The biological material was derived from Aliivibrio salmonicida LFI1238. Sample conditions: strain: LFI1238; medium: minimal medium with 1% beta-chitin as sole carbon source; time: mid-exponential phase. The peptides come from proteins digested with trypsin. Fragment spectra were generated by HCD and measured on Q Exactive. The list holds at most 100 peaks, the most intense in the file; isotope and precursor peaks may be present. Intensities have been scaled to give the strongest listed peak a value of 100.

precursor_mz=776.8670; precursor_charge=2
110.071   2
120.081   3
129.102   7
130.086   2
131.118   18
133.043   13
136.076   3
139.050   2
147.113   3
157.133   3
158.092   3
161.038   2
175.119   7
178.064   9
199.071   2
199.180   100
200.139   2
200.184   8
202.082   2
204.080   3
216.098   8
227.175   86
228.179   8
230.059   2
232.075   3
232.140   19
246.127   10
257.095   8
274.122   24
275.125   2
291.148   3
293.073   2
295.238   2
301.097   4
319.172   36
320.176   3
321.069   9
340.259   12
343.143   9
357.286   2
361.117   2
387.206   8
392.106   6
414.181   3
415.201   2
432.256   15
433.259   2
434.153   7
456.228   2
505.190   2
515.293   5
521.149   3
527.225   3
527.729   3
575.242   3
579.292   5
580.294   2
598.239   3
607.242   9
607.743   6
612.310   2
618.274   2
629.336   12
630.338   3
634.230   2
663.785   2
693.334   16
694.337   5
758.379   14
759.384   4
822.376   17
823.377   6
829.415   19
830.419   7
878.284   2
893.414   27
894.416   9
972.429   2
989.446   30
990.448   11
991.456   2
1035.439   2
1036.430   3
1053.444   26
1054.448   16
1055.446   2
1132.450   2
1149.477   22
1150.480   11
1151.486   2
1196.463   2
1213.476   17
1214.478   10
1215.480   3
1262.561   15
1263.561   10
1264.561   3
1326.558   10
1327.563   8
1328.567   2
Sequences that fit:
#1 LILC[+57.0215]C[+57.0215]AENM[+15.9949]ISGR: 0.99
PTMs: carbamidomethylation on C4, carbamidomethylation on C5 and oxidation on M9
Theoretical neutral mass: 1551.7208 Da
Mass error: -0.8 ppm
Bond coverage: 11 of 12
From protein: Peptidase B (Aminopeptidase B) (pepB, B6EGY2)
Residues: 244-256
Order taken from the database: none
Identified fragments:
| m/z | ion |
|---|---|
| 175.12 | y1 |
| 232.14 | y2 |
| 319.17 | y3 |
| 432.26 | y4 |
| 579.29 | y5 |
| 693.33 | y6 |
| 822.38 | y7 |
| 893.41 | y8 |
| 1053.44 | y9 |
| 527.23 | y9 2+ |
| 1213.48 | y10 |
| 607.24 | y10 2+ |
| 1326.56 | y11 |
| 663.79 | y11 2+ |
| 227.18 | b2 |
| 340.26 | b3 |
| 158.09 | y1-NH3 |
| 515.29 | y5-CH4SO |
| 629.34 | y6-CH4SO |
| 758.38 | y7-CH4SO |
| 829.42 | y8-CH4SO |
| 989.45 | y9-CH4SO |
| 1035.44 | y9-H2O |
| 1149.48 | y10-CH4SO |
| 575.24 | y10-CH4SO 2+ |
| 598.24 | y10-H2O 2+ |
| 1262.56 | y11-CH4SO |
| 199.18 | a2 |
| 204.08 | int(C[+57.0215]A-CO) |
| 232.08 | int(C[+57.0215]A) |
| 246.13 | int(LC[+57.0215]-CO) |
| 274.12 | int(LC[+57.0215]) |
| 293.07 | int(C[+57.0215]C[+57.0215]-CO) |
| 321.07 | int(C[+57.0215]C[+57.0215]) |
| 361.12 | int(C[+57.0215]AE) |
| 387.21 | int(ILC[+57.0215]) |
| 392.11 | int(C[+57.0215]C[+57.0215]A) |
| 434.15 | int(LC[+57.0215]C[+57.0215]) |
| 505.19 | int(LC[+57.0215]C[+57.0215]A) |
| 521.15 | int(C[+57.0215]C[+57.0215]AE) |
| 133.04 | C(cam) immonium |
| 200.18 | a2 13C |
| 228.18 | b2 13C |
| 275.13 | int(LC[+57.0215]) 13C |
| 320.18 | y3 13C |
| 433.26 | y4 13C |
| 527.73 | y9 2+ 13C |
| 580.29 | y5 13C |
| 607.74 | y10 2+ 13C |
| 630.34 | y6-CH4SO 13C |
| 694.34 | y6 13C |
| 759.38 | y7-CH4SO 13C |
| 823.38 | y7 13C |
| 830.42 | y8-CH4SO 13C |
| 894.42 | y8 13C |
| 990.45 | y9-CH4SO 13C |
| 991.46 | y9-CH4SO 13C2 |
| 1054.45 | y9 13C |
| 1055.45 | y9 13C2 |
| 1150.48 | y10-CH4SO 13C |
| 1151.49 | y10-CH4SO 13C2 |
| 1214.48 | y10 13C |
| 1215.48 | y10 13C2 |
| 1263.56 | y11-CH4SO 13C |
| 1264.56 | y11-CH4SO 13C2 |
| 1327.56 | y11 13C |
| 1328.57 | y11 13C2 |